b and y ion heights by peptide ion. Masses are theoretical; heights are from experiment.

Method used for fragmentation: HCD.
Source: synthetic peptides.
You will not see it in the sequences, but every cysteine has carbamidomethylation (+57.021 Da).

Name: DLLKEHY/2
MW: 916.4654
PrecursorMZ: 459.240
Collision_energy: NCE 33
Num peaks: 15
182.081 63 y_1
229.118 62 b_2
288.642 3 y_4(2+)
319.140 91 y_2
342.202 5 b_3
345.184 26 y_5(2+)
368.703 9 b_6(2+)
401.727 20 y_6(2+)
448.183 41 y_3
470.297 1 b_4
576.278 83 y_4
599.340 12 b_5
689.362 100 y_5
736.399 17 b_6
802.446 2 y_6

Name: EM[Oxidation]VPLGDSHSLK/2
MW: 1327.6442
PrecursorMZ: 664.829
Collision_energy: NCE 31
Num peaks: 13
147.113 4 y_1
277.085 49 b_2
347.229 4 y_3
376.154 13 b_3
477.256 34 y_9(2+)
484.288 2 y_4
526.790 6 y_10(2+)
571.320 9 y_5
686.347 3 y_6
743.368 19 y_7
856.452 8 y_8
953.505 100 y_9
1052.573 15 y_10

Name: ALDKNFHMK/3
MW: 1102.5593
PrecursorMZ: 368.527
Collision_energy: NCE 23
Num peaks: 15
147.113 18 y_1
185.128 11 b_2
208.110 2 y_3(2+)
278.153 12 y_2
345.184 9 b_6(2+)
402.713 24 y_6(2+)
413.714 3 b_7(2+)
415.212 10 y_3
460.226 100 y_7(2+)
516.768 53 y_8(2+)
542.293 3 b_5
562.281 7 y_4
676.324 22 y_5
804.419 3 y_6
919.445 4 y_7

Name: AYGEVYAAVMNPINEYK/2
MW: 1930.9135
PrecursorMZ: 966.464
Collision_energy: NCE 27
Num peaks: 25
147.113 8 y_1
235.108 21 b_2
292.129 15 b_3
310.176 17 y_2
421.172 48 b_4
439.219 8 y_3
520.240 46 b_5
553.262 27 y_4
666.346 1 y_5
683.304 25 b_6
706.848 3 y_12(2+)
754.341 28 b_7
763.398 72 y_6
825.378 34 b_8
877.441 64 y_7
924.446 29 b_9
1008.482 100 y_8
1055.487 9 b_10
1107.550 74 y_9
1169.530 7 b_11
1178.587 90 y_10
1249.625 79 y_11
1379.666 1 b_13
1412.688 78 y_12
1511.756 18 y_13

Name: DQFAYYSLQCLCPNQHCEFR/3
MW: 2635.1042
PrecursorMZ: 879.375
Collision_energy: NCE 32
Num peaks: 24
175.119 10 y_1
244.093 100 b_2
322.187 8 y_2
391.161 43 b_3
451.230 4 y_3
462.198 17 b_4
544.241 9 y_8(2+)
611.261 16 y_4
624.256 4 y_9(2+)
625.262 5 b_5
748.320 13 y_5
760.813 9 y_11(2+)
824.843 4 y_12(2+)
876.378 4 y_6
881.385 7 y_13(2+)
924.901 18 y_14(2+)
990.421 3 y_7
1006.432 15 y_15(2+)
1087.474 51 y_8
1087.964 4 y_16(2+)
1123.482 5 y_17(2+)
1247.504 24 y_9
1360.589 8 y_10
1520.619 5 y_11